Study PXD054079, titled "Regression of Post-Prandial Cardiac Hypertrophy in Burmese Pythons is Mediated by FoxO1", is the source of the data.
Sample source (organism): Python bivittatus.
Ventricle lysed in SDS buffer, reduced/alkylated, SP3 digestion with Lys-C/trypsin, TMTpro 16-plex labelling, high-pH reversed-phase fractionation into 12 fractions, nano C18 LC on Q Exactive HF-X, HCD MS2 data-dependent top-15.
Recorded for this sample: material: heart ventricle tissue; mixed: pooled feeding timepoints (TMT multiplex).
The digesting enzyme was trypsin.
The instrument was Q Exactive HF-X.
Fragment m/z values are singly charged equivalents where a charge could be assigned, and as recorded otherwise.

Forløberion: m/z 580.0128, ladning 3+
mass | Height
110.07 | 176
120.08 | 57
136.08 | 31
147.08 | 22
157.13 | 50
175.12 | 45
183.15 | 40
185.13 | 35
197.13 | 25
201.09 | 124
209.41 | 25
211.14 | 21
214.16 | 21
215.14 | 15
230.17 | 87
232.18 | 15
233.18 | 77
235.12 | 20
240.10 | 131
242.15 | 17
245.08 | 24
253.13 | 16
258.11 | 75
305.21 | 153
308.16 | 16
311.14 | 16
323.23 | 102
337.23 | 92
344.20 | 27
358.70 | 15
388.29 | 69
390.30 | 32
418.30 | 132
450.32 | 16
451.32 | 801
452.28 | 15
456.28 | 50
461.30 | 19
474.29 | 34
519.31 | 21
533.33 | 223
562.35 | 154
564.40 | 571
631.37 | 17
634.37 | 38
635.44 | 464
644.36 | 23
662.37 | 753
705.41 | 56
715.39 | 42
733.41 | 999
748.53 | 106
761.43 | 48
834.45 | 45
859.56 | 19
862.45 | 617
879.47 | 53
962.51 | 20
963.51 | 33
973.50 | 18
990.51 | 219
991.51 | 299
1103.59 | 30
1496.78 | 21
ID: [+304.2071]-LDEAEQIALK[+304.2071]
Conf.: 0.50
Other possibilities: [+304.2071]-LDEAEQLALK[+304.2071] (confidence 0.50)
I/L variants: identical fragment masses.
Precursor neutral mass: 1737.017 Da
Matched peaks, taking the likeliest candidate: 157.13 is internal-IA-CO | 185.13 is internal-IA | 201.09 is internal-EA | 214.16 is internal-QI-CO | 240.10 is internal-EQ-H2O | 242.15 is internal-QI | 245.08 is internal-DE | 258.11 is internal-EQ | 305.21 is cleaved tag | 390.30 is a1+ | 418.30 is b1+ | 451.32 is y1+ | 533.33 is b2+ | 564.40 is y2+ | 634.37 is a3+ | 635.44 is y3+ | 644.36 is b3-H2O+ | 662.37 is b3+ | 705.41 is a4+ | 715.39 is b4-H2O+ | 733.41 is b4+ | 748.53 is y4+ | 834.45 is a5+ | 859.56 is y5-NH3+ | 862.45 is b5+ | 962.51 is a6+ | 990.51 is b6+ | 1103.59 is b7+